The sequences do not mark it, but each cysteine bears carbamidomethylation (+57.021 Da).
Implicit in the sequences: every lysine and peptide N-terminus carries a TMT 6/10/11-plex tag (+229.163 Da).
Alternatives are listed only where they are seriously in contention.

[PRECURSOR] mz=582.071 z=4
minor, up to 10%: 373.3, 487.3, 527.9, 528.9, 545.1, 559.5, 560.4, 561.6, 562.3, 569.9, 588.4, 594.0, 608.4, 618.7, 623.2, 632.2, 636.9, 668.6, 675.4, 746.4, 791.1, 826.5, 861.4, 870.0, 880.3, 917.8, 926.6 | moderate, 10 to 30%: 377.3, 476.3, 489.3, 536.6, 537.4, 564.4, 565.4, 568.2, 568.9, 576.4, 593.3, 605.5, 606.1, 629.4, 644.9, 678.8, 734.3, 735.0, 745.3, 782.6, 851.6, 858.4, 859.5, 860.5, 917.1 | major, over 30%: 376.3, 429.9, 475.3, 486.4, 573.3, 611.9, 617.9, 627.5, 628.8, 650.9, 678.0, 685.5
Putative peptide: EASDIILTDDNFSSIVK, 99%
Elemental formula: C97[13C]8H171N21[15N]2O35; Monoisotopic mass: 2324.2517 Da; Intensity explained: 37%; Bond coverage: 9 of 16; Protein match: Plasma membrane calcium-transporting ATPase 2 (ATP2B2, Q01814); Protein's organism: Homo sapiens
Fragment matches: 376.3 y1, 377.3 y1 isotope, 475.3 y2, 476.3 y2 isotope, 489.3 a3, 527.9 b8-18^2+, 588.4 y3, 627.5 y9^2+, 632.2 b4, 675.4 y4, 678.0 y10^2+, 734.3 y11^2+, 745.3 b5, 746.4 b5 isotope, 782.6 b12^2+ or y12-17^2+, 791.1 y12^2+, 858.4 b6, 859.5 b6 isotope, 860.5 b14-18^2+, 917.1 b15-18^2+

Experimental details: The biological material was derived from Homo sapiens. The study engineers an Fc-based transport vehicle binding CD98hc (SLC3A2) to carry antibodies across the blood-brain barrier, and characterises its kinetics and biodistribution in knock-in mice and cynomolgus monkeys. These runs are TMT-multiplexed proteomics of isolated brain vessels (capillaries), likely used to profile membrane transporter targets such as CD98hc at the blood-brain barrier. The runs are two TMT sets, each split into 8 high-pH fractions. The digesting enzyme was trypsin. MS instrument: Orbitrap Fusion | fragmentation: CID. Fragment tolerance: 0.5 m/z.